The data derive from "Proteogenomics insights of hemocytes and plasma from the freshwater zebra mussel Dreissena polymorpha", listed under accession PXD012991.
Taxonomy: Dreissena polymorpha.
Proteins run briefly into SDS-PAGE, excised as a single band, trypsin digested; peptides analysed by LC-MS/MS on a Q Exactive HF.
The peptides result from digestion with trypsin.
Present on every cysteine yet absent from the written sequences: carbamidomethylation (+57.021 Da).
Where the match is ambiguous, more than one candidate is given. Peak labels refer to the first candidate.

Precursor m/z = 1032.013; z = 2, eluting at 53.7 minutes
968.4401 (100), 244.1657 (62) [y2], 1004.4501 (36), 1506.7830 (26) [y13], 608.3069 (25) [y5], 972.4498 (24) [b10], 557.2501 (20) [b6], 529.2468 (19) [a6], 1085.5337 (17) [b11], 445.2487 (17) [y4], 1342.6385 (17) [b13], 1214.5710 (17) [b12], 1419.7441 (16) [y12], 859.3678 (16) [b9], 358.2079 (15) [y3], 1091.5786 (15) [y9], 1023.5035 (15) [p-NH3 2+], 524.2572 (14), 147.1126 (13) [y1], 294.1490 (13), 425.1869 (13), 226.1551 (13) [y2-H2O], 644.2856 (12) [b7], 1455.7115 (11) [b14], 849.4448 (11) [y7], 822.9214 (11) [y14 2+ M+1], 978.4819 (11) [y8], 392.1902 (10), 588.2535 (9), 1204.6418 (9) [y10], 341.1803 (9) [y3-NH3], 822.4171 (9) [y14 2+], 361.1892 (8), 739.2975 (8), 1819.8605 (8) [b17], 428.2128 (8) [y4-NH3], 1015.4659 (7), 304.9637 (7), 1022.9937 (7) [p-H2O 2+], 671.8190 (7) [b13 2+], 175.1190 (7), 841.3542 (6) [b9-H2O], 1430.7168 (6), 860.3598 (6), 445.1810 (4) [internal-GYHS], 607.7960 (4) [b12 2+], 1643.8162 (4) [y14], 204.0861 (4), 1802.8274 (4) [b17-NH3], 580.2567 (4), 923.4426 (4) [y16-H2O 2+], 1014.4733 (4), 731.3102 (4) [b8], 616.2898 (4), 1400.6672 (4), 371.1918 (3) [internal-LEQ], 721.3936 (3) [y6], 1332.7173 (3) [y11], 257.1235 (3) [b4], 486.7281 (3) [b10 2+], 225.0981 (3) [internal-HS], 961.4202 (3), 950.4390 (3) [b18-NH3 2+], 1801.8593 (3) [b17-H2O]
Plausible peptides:
1. AGAGYHSSQILEQIYSNPK, very high
Mods: none; Chemical formula: C91H139N25O30; Monoisotopic mass: 2062.0120 Da; Matched intensity: 66%; Bonds covered: 15 of 18; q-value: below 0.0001; Protein match: SAM-dependent MTase RsmB/NOP-type domain-containing protein (DPMN_175301, A0A9D4IH51); Observed mass: 2062.011 Da